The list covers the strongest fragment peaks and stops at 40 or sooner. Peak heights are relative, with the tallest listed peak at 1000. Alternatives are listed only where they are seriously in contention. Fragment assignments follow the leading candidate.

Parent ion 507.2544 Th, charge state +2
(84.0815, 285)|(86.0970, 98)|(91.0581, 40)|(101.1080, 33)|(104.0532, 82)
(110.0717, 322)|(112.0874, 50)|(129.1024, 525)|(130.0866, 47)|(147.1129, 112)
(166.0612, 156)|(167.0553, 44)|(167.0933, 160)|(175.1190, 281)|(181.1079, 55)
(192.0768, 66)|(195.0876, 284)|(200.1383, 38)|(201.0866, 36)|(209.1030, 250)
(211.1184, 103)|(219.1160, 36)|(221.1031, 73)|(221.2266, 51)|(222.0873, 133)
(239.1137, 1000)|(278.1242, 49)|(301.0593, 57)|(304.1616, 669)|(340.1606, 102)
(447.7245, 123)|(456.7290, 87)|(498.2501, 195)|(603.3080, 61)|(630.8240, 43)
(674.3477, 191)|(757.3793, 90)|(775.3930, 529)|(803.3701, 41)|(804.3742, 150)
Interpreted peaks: 86.0970 immonium L/I | 110.0717 immonium H | 112.0874 immonium R-NH3 | 175.1190 y1 | 211.1184 a2 | 221.1031 b2-H2O | 239.1137 b2 | 304.1616 y2 | 340.1606 b3 | 447.7245 y8-H2O(2+) | 456.7290 y8(2+) | 498.2501 precursor-H2O(2+) | 603.3080 y5 | 674.3477 y6 | 757.3793 y7-H2O | 775.3930 y7
Potential peptides:
- THTAAIDER | 99%
PTMs: none
Molecular formula: C41H68N14O16
Monoisotopic mass: 1012.4938 Da
Matched intensity: 59%
Bonds covered: 6 of 8
Source protein: Serine/threonine-protein kinase Nek9 (NEK9, Q8TD19)
Protein positions: 607-615
Species: Homo sapiens
Stretches of unproven order: A5-D7

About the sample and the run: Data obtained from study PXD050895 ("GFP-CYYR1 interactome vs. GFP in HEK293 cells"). The sample was prepared from Homo sapiens. The sample: strain: HEK293; material: cell lysate; extract: GFP-Trap affinity pull-down. Digestion of the proteins employed trypsin. For these measurements the instrument was Q Exactive HF-X and fragmentation was done by HCD.